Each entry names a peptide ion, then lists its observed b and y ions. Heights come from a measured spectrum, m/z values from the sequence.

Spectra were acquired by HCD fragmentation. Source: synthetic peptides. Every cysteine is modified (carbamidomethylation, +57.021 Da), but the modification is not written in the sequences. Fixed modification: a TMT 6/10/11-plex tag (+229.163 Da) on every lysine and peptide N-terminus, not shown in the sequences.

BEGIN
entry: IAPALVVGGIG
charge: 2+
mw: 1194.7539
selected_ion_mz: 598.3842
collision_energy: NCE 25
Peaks
[794.534:100] = b6;
[695.465:73] = b5;
[1007.645:73] = b9;
[893.602:32] = b7;
[189.123:15] = y2;
[402.235:13] = y5;
[950.624:13] = b8;
[303.166:12] = y4;
[582.381:8] = b4;
[414.291:7] = b2;
[246.145:5] = y3;
[501.303:2] = y6
END

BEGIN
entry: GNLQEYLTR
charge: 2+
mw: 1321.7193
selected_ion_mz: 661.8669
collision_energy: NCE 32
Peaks
[771.420:100] = b5;
[175.119:63] = y1;
[934.483:58] = b6;
[552.314:53] = y4;
[642.377:38] = b4;
[1047.567:30] = b7;
[1148.615:23] = b8;
[514.319:22] = b3;
[401.235:20] = b2;
[809.415:13] = y6;
[287.192:12] = b1;
[922.499:11] = y7;
[1036.542:10] = y8;
[276.167:9] = y2;
[681.357:9] = y5;
[389.251:6] = y3
END

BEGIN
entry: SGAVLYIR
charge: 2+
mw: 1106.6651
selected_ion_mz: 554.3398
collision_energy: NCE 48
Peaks
[544.329:100] = b4;
[445.261:99] = b3;
[175.119:83] = y1;
[657.413:33] = b5;
[374.224:17] = b2;
[288.203:9] = y2;
[317.202:9] = b1;
[451.266:7] = y3;
[564.350:4] = y4;
[791.477:3] = y7;
[820.477:3] = b6;
[663.419:2] = y5;
[734.456:1] = y6
END

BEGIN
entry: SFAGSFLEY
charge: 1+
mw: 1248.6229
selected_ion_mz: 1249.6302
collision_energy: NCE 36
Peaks
[679.361:100] = b5;
[464.271:68] = b2;
[317.202:63] = b1;
[592.329:63] = b4;
[535.308:53] = b3;
[826.430:48] = b6;
[939.514:18] = b7;
[1068.556:10] = b8;
[182.081:1] = y1
END

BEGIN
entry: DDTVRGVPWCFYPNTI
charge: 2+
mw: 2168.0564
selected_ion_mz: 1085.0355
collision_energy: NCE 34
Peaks
[781.885:100] = b11++;
[863.416:97] = b12++;
[708.351:79] = b10++;
[444.245:59] = y4;
[460.224:34] = b2;
[972.531:32] = b7;
[968.964:31] = b14++;
[1725.826:18] = b12;
[345.197:16] = b1;
[607.309:15] = y5;
[1562.762:13] = b11;
[628.335:10] = b9++;
[911.943:10] = b13++;
[873.463:9] = b6;
[1019.488:9] = b15++;
[660.340:8] = b4;
[535.296:6] = b8++;
[561.272:6] = b3;
[816.441:6] = b5;
[1255.663:6] = b9;
[233.150:5] = y2;
[347.193:5] = y3
END

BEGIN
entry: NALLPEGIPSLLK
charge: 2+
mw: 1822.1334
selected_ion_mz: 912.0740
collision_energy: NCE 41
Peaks
[528.334:100] = b3;
[415.250:90] = b2;
[786.529:60] = y5;
[641.418:46] = b4;
[344.213:38] = b1;
[376.276:33] = y1;
[489.360:17] = y2;
[1182.729:12] = y9;
[924.535:9] = b7;
[602.444:8] = y3;
[689.476:5] = y4;
[956.634:5] = y7;
[867.514:4] = b6;
[1037.619:4] = b8;
[899.613:2] = y6;
[1085.677:2] = y8;
[1295.814:1] = y10
END

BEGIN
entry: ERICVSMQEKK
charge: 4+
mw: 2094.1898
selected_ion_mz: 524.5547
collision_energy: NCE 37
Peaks
[604.857:100] = y6++;
[495.821:37] = y4++;
[561.341:32] = y5++;
[376.276:29] = y1;
[654.391:28] = y7++;
[367.270:24] = y2++;
[617.318:19] = b8++;
[431.792:17] = y3++;
[734.407:16] = y8++;
[790.949:13] = y9++;
[258.161:12] = b2++;
[487.768:12] = b6++;
[681.839:12] = b9++;
[394.718:11] = b4++;
[553.288:9] = b7++;
[573.981:9] = b10+++;
[579.669:9] = y10+++;
[860.468:5] = b10++;
[1105.570:5] = b7;
[444.252:4] = b5++;
[314.703:3] = b3++;
[359.213:3] = b1
END

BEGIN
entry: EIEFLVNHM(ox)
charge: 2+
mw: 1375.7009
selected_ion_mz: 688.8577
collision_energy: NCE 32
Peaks
[861.492:100] = b5;
[1074.603:89] = b7;
[960.560:85] = b6;
[748.408:66] = b4;
[303.112:38] = y2;
[601.339:28] = b3;
[606.335:23] = b8++;
[417.155:19] = y3;
[359.213:12] = b1;
[166.053:11] = y1;
[472.297:10] = b2;
[516.224:4] = y4
END

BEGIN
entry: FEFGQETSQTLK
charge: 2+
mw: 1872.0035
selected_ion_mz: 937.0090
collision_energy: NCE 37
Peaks
[506.281:100] = b2;
[376.276:92] = y1;
[377.239:48] = b1;
[590.407:41] = y3;
[489.360:37] = y2;
[967.472:37] = b6;
[653.350:32] = b3;
[838.430:31] = b5;
[906.546:29] = y6;
[805.498:26] = y5;
[710.371:23] = b4;
[1220.668:21] = y9;
[1035.588:17] = y7;
[1068.520:17] = b7;
[1283.611:15] = b9;
[718.466:14] = y4;
[1497.742:14] = b11;
[1155.552:12] = b8;
[1384.658:10] = b10;
[1496.779:8] = y11;
[1163.647:7] = y8
END

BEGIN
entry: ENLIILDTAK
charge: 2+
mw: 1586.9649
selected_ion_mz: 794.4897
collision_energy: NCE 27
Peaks
[548.361:100] = y3;
[699.424:67] = b4;
[376.276:44] = y1;
[586.340:44] = b3;
[359.213:33] = b1;
[663.387:33] = y4;
[776.472:33] = y5;
[812.508:33] = b5;
[889.556:33] = y6;
[447.313:22] = y2;
[473.256:22] = b2;
[1040.619:22] = b7;
[1002.640:11] = y7
END

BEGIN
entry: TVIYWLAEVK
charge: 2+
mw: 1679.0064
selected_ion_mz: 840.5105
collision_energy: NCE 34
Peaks
[543.370:100] = b3;
[430.286:86] = b2;
[706.434:76] = b4;
[376.276:75] = y1;
[675.424:67] = y4;
[1137.651:57] = y7;
[788.508:56] = y5;
[475.344:53] = y2;
[974.587:53] = y6;
[331.218:51] = b1;
[892.513:49] = b5;
[1005.597:39] = b6;
[604.387:32] = y3;
[1250.735:27] = y8;
[1205.677:25] = b8;
[1076.634:19] = b7;
[1349.803:13] = y9;
[1304.745:12] = b9
END

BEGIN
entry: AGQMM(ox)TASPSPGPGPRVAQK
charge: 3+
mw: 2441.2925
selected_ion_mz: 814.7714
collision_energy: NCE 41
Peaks
[486.287:100] = b3;
[789.452:75] = y14++;
[301.207:66] = b1;
[710.417:63] = y12++;
[618.375:56] = y10++;
[358.229:48] = b2;
[575.371:43] = y3;
[376.276:39] = y1;
[617.328:37] = b4;
[753.933:32] = y13++;
[839.976:28] = y15++;
[541.338:25] = y8++;
[674.440:25] = y4;
[1419.827:25] = y12;
[504.334:23] = y2;
[1235.742:23] = y10;
[1506.859:11] = y13;
[1023.480:6] = b8;
[1138.689:6] = y9;
[1577.896:6] = y14;
[569.848:5] = y9++;
[661.891:5] = y11++;
[865.411:5] = b6;
[936.448:5] = b7;
[1322.774:5] = y11;
[927.594:4] = y6;
[464.301:3] = y6++
END